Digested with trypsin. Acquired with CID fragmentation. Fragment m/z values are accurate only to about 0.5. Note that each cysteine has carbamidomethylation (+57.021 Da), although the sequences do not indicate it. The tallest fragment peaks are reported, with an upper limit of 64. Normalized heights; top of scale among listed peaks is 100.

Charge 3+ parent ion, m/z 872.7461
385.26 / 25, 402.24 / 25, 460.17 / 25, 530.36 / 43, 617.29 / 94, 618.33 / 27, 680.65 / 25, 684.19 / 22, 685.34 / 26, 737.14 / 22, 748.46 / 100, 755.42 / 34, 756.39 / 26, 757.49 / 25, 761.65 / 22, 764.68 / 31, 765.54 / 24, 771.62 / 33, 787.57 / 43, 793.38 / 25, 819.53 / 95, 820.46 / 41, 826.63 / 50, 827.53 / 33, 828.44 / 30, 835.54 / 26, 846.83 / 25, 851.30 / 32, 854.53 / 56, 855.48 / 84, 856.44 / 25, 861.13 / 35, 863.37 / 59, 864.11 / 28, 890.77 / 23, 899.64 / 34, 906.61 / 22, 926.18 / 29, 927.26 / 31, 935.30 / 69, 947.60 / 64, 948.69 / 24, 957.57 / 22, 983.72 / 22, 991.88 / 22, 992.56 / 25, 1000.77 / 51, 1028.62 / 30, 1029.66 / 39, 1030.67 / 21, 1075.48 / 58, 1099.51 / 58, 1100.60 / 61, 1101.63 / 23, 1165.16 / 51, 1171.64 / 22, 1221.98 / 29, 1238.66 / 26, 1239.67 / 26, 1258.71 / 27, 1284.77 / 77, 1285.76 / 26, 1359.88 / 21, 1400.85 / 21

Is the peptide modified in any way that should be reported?
None.

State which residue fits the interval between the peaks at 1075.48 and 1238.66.
The residue mass of tyrosine (Y) is 163.06, which matches the gap of 163.18.

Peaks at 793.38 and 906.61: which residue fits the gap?
They sit 113.23 apart, and that matches leucine or isoleucine (L/I) (residue mass 113.08).

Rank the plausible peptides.
MKQQNYINETQYQQAMSQLNR
ID confidence: 99%

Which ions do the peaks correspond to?
y6 748.46 | y7 819.53 | y5 617.29 | b15++ 935.30 | y8 947.60 | y9 1075.48 | b16++ 1000.77 | y4 530.36 | y7 M+1 820.46 | b14++ 899.64 | b12++ 771.62 | b20++ 1221.98 | b15-H2O++ 926.18 | y5 M+1 618.33 | y10 1238.66 | b13++ 835.54 | y10 M+1 1239.67 | b6 793.38 | y3-NH3 385.26 | y3 402.24 | y8 M+1 948.69 | y11++ 684.19 | b7 906.61

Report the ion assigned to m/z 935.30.
It is b15++ at m/z 935.30: the first 15 residues (MKQQNYINETQYQQA), charge 2+.